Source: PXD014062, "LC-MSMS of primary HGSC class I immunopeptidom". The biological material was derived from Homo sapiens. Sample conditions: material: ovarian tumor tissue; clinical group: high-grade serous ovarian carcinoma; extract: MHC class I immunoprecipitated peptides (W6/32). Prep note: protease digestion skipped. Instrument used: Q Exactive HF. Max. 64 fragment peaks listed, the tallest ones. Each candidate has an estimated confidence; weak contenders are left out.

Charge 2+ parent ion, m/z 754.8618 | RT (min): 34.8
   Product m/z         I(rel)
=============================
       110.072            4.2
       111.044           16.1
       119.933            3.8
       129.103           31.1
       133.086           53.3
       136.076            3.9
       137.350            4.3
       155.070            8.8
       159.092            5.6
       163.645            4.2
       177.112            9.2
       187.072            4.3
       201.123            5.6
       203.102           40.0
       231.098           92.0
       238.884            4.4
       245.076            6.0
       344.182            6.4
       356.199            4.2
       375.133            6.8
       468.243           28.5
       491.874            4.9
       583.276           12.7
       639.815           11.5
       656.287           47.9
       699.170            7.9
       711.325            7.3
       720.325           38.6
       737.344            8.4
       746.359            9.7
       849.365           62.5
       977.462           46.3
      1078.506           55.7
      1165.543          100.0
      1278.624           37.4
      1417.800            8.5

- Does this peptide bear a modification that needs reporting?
  No reportable modification.

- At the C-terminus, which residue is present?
  Tryptophan, symbol W.

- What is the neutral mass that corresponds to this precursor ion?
  M = (m/z − 1.00728) × 2 = 1507.709 Da.

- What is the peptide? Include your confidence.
  TELSTKEMRNNW
Assignment confidence: almost certain

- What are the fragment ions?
  720.325 is y5, 849.365 is y6, 977.462 is y7, 1078.506 is y8, 1165.543 is y9, 583.276 is y9++, 1278.624 is y10, 639.815 is y10++, 231.098 is b2, 344.182 is b3, 203.102 is a2, 201.123 is internal-LS, 159.092 is immonium W

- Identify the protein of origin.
  E3 ubiquitin-protein ligase RNF213 (RNF213, Q63HN8), residues 4666 to 4677.

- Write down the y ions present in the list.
  y5, y6, y7, y8, y9 and y10.